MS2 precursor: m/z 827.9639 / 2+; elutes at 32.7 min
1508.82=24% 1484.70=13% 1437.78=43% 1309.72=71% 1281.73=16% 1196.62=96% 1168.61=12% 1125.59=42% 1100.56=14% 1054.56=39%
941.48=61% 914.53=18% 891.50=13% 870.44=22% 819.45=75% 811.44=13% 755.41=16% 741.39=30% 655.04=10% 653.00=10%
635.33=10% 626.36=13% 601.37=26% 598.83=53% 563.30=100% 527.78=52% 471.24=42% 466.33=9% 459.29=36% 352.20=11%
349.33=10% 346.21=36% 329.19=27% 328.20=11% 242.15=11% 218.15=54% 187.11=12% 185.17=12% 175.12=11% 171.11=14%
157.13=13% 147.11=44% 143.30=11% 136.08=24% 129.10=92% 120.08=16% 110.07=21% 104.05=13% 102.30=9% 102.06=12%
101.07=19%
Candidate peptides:
1) RVEQLDEAIAALQAK [secure]
Modified residues: none; Molecular formula: C71H123N21O24; Intensity explained: 80%; Bonds covered: 10 of 14; Protein match: ACT domain-containing protein (GFC01_01510, A0A6N7INR4); Specificity: one end was not made by the enzyme; Residues the ladder does not order: R1-L5
Annotation: Q immonium at 101.07; E immonium at 102.06; y1-H2O at 129.10; y1 at 147.11; y2 at 218.15; QL internal at 242.15; y3-H2O at 328.20; y3-NH3 at 329.19; y3 at 346.21; y4 at 459.29; b8++ at 471.24; b9++ at 527.78; b10++ at 563.30; b11++ at 598.83; y6 at 601.37; b5 at 626.36; b6 at 741.39; parent-NH3++ at 819.45; b7 at 870.44; y9 at 914.53; b8 at 941.48; b9 at 1054.56; b10 at 1125.59; b11 at 1196.62; a12 at 1281.73; b12 at 1309.72; b13 at 1437.78; b14 at 1508.82

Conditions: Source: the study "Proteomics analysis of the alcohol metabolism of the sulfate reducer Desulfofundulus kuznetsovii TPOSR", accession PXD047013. The sample comes from Desulfofundulus sp. TPOSR. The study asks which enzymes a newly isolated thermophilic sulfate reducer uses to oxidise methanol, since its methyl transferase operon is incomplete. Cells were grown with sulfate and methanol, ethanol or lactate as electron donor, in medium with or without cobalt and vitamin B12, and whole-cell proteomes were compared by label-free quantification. Recorded for this sample: strain: TPOSR (DSM 110707); genome: GCF_011393055.1; material: cells; treatment: lactate (20 mM) as electron donor; time: mid-exponential phase. Peptides were generated by digestion with trypsin. Acquired on Orbitrap Exploris 480 with HCD.